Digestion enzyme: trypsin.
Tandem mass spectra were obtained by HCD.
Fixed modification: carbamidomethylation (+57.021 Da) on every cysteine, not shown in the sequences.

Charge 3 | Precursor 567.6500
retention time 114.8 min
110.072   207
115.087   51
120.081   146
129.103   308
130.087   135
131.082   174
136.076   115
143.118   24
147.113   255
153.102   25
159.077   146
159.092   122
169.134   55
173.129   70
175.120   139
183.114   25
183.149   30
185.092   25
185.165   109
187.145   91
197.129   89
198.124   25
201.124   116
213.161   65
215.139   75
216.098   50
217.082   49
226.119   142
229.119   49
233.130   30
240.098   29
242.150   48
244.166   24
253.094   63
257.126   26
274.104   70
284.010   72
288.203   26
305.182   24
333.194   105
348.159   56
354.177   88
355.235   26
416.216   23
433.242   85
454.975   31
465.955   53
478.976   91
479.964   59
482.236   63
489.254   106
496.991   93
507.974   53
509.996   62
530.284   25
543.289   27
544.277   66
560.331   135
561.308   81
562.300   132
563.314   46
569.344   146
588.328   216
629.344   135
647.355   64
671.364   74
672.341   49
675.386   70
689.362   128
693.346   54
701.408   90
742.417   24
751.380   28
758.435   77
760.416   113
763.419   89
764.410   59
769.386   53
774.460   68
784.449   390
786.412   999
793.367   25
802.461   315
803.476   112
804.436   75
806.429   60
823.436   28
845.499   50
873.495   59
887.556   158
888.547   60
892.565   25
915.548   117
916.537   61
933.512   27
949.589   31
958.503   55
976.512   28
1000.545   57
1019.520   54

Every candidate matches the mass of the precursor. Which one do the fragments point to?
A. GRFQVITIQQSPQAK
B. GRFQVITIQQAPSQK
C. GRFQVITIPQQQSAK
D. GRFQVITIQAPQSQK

Chosen: C (GRFQVITIPQQQSAK). b and y ions that find a matching peak: 10 for A, 9 for B, 13 for C and 8 for D.

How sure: strong, 90%
Fragment assignments: y7 (786.41); b7-H2O (784.45); b7 (802.46); y1-H2O (129.10); y1 (147.11); b5 (588.33); immonium F (120.08); y1-NH3 (130.09); a5 (560.33); y6 (689.36); b8 (915.55); y2-NH3 (201.12); b4 (489.25); b6 (701.41); internal PQQ (354.18); y4 (433.24); y5 (561.31); a7 (774.46); y5-NH3 (544.28); internal PQQQ (482.24); y9 (1000.55); y7-NH3 (769.39); y6-NH3 (672.34); y5-H2O (543.29); b13^2 (742.42); y3 (305.18); y4-NH3 (416.22)